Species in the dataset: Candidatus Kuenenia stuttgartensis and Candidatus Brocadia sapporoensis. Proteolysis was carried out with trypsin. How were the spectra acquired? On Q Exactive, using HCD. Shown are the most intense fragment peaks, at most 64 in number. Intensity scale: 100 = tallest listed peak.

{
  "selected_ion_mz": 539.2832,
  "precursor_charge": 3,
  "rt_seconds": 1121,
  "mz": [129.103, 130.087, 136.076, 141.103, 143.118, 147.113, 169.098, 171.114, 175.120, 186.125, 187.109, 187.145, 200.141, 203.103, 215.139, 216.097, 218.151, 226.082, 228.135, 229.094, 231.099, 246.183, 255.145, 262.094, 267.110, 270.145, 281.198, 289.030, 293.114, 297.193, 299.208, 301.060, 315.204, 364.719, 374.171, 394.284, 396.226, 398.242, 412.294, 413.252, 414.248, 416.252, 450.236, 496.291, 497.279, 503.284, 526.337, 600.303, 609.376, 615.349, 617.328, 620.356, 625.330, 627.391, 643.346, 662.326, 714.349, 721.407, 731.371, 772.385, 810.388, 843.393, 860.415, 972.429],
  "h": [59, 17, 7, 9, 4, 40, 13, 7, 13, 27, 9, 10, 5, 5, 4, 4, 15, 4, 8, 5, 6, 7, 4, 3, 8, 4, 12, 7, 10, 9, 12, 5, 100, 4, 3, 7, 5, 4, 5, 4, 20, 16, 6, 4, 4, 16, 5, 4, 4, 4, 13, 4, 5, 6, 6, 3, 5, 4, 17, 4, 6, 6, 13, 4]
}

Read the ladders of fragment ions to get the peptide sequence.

Neutral mass 1614.828 Da (precursor m/z 539.2832, 3+).

Series: y; read from: C-terminus; start: water plus a proton (19.018):
y1 147.113: +128.095 = K
y2 218.151: +71.038 = A
y3 315.204: +97.053 = P
y4 416.252: +101.048 = T
y5 503.284: +87.032 = S
y6 617.328: +114.044 = N
y7 731.371: +114.043 = N
y8 860.415: +129.044 = E
From the final y ion to the whole peptide (MH+): 755.42 = a gap, left open

b ladder as read from the N-terminus, with a proton (1.007) as the base:
b2 171.114: +170.107 = a gap (could be A + V, or G + L/I, in either order)
b3 299.208: +128.094 = K
b4 412.294: +113.086 = L/I
b5 526.337: +114.043 = N
b6 627.391: +101.054 = T

Between the cleavages of b 627.391 and y 860.415, by the precursor mass: 129.04 = E

From these steps alone: [170.107]KLNTEENNSTPAK. Read L as L or I.

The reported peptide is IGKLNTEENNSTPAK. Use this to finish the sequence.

IG weighs 170.106, for the gap of 170.107.
Whole peptide: calculated 1614.821 Da, measured 1614.828.

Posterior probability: 99%
Peaks accounted for: 315.20 -> y3, 129.10 -> y1-H2O, 147.11 -> y1, 186.13 -> internal-GK, 130.09 -> y1-NH3, 731.37 -> y7, 416.25 -> y4, 503.28 -> y5, 218.15 -> y2, 617.33 -> y6, 860.42 -> y8, 169.10 -> internal-PA, 281.20 -> b3-H2O, 299.21 -> b3, 297.19 -> y3-H2O, 141.10 -> b3-H2O^2+, 228.14 -> internal-LN, 394.28 -> b4-H2O, 171.11 -> b2, 843.39 -> y8-NH3, 231.10 -> internal-TE, 627.39 -> b6, 229.09 -> internal-NN, 200.14 -> y2-H2O, 412.29 -> b4, 203.10 -> internal-TE-CO, 714.35 -> y7-NH3, 526.34 -> b5, 270.15 -> internal-TPA, 600.30 -> y6-NH3, 398.24 -> y4-H2O, 143.12 -> a2, 413.25 -> internal-GKLN, 609.38 -> b6-H2O, 972.43 -> y9-NH3, 216.10 -> internal-NT